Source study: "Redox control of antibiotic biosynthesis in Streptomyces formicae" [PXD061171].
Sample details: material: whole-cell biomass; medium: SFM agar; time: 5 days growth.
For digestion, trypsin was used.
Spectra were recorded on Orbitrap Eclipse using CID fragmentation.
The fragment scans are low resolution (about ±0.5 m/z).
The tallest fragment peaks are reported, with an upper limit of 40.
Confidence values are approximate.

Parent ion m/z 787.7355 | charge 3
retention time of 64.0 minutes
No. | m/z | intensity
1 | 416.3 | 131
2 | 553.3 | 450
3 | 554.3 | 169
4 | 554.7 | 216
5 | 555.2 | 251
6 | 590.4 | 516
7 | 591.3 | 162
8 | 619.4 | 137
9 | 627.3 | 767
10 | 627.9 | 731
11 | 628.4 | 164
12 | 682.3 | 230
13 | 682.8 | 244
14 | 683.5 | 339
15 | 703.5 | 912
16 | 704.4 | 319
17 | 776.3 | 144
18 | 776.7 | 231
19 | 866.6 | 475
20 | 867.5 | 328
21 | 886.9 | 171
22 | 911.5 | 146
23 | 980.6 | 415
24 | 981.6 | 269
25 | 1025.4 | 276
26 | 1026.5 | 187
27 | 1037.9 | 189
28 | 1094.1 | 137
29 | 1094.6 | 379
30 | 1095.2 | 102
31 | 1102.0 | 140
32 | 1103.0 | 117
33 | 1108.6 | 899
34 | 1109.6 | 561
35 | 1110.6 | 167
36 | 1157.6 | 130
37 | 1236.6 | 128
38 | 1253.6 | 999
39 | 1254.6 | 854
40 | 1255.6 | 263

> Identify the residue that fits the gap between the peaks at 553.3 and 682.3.
The spacing of 129.0 matches glutamate (E), whose residue mass is 129.0.

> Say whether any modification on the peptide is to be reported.
Yep: a TMTpro tag on the N-terminus.

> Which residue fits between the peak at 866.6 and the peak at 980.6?
A difference of 114.0 is observed; it matches asparagine (N), residue mass 114.0.

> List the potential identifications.
[+304.2071]-VADLYNQPMNQTEHQLR, 99%

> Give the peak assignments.
416.3 -> y3, 553.3 -> y4, 554.3 -> y4 isotope, 590.4 -> b3, 591.3 -> b3 isotope, 627.3 -> y10^2+, 682.3 -> y5, 682.8 -> y11-NH3^2+ or y11-H2O^2+, 703.5 -> b4, 704.4 -> b4 isotope, 866.6 -> b5, 867.5 -> b5 isotope, 886.9 -> y14^2+, 911.5 -> y7, 980.6 -> b6, 981.6 -> b6 isotope, 1025.4 -> y8, 1026.5 -> y8 isotope, 1037.9 -> b15^2+, 1094.1 -> b16^2+, 1108.6 -> b7, 1109.6 -> b7 isotope, 1236.6 -> y10-NH3, 1253.6 -> y10, 1254.6 -> y10 isotope

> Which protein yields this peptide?
cAMP-binding proteins-catabolite gene activator and regulatory subunit of cAMP-dependent protein kinase (KY5_5379, A0A291QFU9), residues 269 to 285.

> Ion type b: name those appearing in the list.
b3, b4, b5, b6, b7, b15 and b16.

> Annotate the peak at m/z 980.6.
m/z 980.6 represents b6, namely the first 6 residues (VADLYN), charge 1+.